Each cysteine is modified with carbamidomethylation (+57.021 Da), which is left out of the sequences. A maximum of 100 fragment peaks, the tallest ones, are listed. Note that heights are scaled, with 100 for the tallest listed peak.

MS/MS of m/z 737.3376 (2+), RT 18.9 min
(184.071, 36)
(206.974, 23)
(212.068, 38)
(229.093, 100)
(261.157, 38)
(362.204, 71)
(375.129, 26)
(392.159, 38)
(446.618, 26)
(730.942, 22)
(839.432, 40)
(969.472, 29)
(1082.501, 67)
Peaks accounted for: 229.09 = b2; 362.20 = y3; 1082.50 = y9; 839.43 = y7; 212.07 = b2-NH3; 392.16 = b3; 261.16 = y2; 375.13 = b3-NH3
Proposed sequence: NNYNESYNITNK
Chance of being right: 0.90
Next best: n/a
Mods: none; Monoisotopic mass: 1472.6532 Da; Precursor error: +5.1 ppm; Explained intensity: 75%; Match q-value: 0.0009

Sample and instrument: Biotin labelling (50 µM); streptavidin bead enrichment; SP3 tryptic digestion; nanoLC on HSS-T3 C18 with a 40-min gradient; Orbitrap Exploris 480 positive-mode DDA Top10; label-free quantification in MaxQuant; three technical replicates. Enzyme used for proteolysis: trypsin. Fragmentation used: HCD.